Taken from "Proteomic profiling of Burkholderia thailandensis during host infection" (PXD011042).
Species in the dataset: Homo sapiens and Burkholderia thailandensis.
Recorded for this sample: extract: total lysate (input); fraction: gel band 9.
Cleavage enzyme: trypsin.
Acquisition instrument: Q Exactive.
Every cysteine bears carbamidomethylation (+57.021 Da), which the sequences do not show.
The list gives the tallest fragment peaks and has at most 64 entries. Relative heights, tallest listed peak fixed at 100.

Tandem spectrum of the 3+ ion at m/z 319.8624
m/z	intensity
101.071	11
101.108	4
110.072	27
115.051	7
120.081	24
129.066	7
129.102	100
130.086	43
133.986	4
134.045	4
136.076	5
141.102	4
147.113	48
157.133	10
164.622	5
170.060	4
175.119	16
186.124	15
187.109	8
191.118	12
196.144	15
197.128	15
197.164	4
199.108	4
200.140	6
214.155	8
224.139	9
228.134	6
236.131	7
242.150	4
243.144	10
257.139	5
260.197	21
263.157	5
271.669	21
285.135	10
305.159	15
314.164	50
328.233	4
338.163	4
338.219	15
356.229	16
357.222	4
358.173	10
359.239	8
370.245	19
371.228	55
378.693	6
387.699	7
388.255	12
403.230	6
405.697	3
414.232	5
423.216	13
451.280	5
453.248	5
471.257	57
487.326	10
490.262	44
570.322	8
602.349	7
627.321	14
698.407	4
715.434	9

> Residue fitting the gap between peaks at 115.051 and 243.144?
Here the gap is 128.093, a match for lysine (K) with its residue mass of 128.095.

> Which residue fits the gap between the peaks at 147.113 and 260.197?
Spacing 113.084 -> leucine or isoleucine (L/I), residue mass 113.084.

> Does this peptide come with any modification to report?
Modifications to report: none.

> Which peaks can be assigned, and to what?
147.11 is y1 +K | 260.20 is y2 +I | 388.26 is y3 +Q | 487.33 is y4 +V | 602.35 is y5 +D | 715.43 is y6 +L | 115.05 is b2 +GG | 243.14 is b3 +K | 356.23 is b4 +L | 471.26 is b5 +D | 236.13 is b5 2+ | 570.32 is b6 +V | 129.10 is y1-H2O | 130.09 is y1-NH3 | 370.25 is y3-H2O | 371.23 is y3-NH3 | 698.41 is y6-NH3 | 338.22 is b4-H2O | 453.25 is b5-H2O | 328.23 is a4 | 414.23 is internal GKLD | 101.07 is Imm-Q | 101.11 is Imm-K

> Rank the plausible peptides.
GGKLDVQIK (99%)

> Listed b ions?
b2, b3, b4, b5 and b6.

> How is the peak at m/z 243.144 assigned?
m/z 243.144 corresponds to b3, i.e. the first 3 residues (GGK), charge 1+.

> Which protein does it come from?
DNA-directed RNA polymerase subunit alpha (rpoA, Q2SU53, Burkholderia thailandensis), residues 133 to 141.

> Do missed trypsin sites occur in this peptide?
1 altogether: after K3.